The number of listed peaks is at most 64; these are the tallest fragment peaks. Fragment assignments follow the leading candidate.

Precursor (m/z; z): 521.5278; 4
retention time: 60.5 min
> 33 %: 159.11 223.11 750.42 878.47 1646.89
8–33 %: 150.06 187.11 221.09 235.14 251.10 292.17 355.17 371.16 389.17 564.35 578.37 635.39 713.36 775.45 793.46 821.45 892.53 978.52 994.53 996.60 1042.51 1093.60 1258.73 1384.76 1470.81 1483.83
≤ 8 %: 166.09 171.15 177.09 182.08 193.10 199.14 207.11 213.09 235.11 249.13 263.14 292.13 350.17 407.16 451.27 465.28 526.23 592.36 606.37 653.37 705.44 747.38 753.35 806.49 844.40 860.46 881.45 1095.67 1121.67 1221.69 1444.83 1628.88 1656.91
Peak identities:
177.09 → y2
223.11 → a2
251.10 → b2
350.17 → int YSV
371.16 → y4-H2O
389.17 → y4
526.23 → y5
753.35 → y7
881.45 → y8
994.53 → y9
1093.60 → y10
1221.69 → y11
1384.76 → y12
1483.83 → y13
1628.88 → y14-H2O
1646.89 → y14
Possible peptides:
  SYSVYVYKVLKQVHPDTG [secure, 99%]
Modifications: none | Elemental formula: C97H147N23O28 | Precursor error: +1.7 ppm | Explained intensity: 35% | Backbone bonds with an ion: 12 of 17 | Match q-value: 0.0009 | Order not fixed by the main ion series: S1-Y2, S3-V4, Q12-V13, P15-D16, T17-G18

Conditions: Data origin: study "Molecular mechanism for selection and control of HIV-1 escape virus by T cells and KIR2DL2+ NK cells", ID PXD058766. Species listed for the study: Homo sapiens and Human immunodeficiency virus 1. Conditions of this sample: strain: CD4.221-C*12:02; material: B lymphoblastoid cells; treatment: HIV-1 NL4-3 PolV472A infection; genotype: virus Pol V472A mutant; time: 3 days post infection; extract: HLA class I peptides (W6/32 immunoprecipitation); fraction: even fraction pool. Peptides analyzed as is, no protease digest. The data come from Q Exactive HF.